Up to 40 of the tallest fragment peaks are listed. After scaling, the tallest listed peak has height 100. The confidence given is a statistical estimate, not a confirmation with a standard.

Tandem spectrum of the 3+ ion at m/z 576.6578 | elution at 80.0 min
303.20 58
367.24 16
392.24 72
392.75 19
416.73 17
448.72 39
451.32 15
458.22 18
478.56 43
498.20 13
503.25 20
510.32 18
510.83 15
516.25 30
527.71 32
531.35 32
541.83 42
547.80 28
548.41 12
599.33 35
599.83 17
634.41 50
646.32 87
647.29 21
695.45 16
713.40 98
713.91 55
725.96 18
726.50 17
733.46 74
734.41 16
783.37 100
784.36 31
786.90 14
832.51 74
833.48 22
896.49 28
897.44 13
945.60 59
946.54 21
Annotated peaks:
m/z 303.20: y3 +AGR
m/z 531.35: y5 +LD
m/z 646.32: y6 +D
m/z 783.37: y7 +H
m/z 392.24: y7++
m/z 896.49: y8 +L
m/z 448.72: y8++
m/z 498.20: y9++ +V
m/z 547.80: y10++ +V
m/z 634.41: b3 +(tmtpro)-VTE
m/z 733.46: b4 +V
m/z 367.24: b4++
m/z 832.51: b5 +V
m/z 416.73: b5++
m/z 945.60: b6 +L
m/z 541.83: b7++ +H
m/z 599.33: b8++ +D
m/z 713.40: b10++ +LD
m/z 647.29: y6 isotope
m/z 734.41: b4 isotope
m/z 784.36: y7 isotope
m/z 833.48: b5 isotope
m/z 897.44: y8 isotope
m/z 946.54: b6 isotope
Match: (tmtpro)-VTEVVLHDLDAGR
Estimated confidence: high
Next best: none found
PTMs: a TMTpro tag on the N-terminus
Chemical formula: C69[13C]7H127N19[15N]2O24
Calculated mass: 1726.9538 Da
Error: -1.3 ppm
Bond coverage: 7 of 12
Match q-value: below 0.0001
Protein match: Putative 6-phospho-beta-glucosidase (KY5_7006, A0A291QKL9)
Location: 29-41

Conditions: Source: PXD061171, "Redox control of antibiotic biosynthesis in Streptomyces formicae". organism=Streptomyces formicae. Experimental condition: material: whole-cell biomass; medium: SFM agar; time: 5 days growth. Proteolytic enzyme: trypsin. Spectra were recorded on Orbitrap Eclipse using CID fragmentation. Fragment masses are of low resolution, good to about 0.5 m/z.